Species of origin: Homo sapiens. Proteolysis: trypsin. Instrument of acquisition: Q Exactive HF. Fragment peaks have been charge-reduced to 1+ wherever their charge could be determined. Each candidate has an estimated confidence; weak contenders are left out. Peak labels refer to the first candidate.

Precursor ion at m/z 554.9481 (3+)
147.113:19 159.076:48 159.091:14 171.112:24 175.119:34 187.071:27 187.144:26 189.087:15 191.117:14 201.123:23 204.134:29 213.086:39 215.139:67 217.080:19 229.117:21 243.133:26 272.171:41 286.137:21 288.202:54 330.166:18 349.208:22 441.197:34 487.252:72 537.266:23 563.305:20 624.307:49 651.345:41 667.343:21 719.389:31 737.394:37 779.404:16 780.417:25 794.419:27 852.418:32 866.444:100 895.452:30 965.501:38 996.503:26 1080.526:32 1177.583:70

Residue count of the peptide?
16 amino acid residues.

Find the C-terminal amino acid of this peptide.
Lysine, written K.

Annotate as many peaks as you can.
* 487.252 = y5
* 1177.583 = y11
* 624.307 = y6
* 965.501 = y9
* 737.394 = y7
* 441.197 = internal-PDID
* 852.418 = y8
* 1080.526 = y10
* 719.389 = y7-H2O
* 204.134 = y2
* 286.137 = internal-GID
* 147.113 = y1
* 330.166 = internal-IDT

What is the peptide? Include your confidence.
VGIDTPDIDIHGPEGK
Estimated confidence: 99%

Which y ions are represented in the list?
y1, y2, y5, y6, y7, y8, y9, y10 and y11.

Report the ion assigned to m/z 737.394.
m/z 737.394 represents y7, namely the last 7 residues (IHGPEGK), charge 1+.

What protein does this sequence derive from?
Neuroblast differentiation-associated protein AHNAK (AHNAK, Q09666), residues 4560 to 4575.

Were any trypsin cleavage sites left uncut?
No site was missed.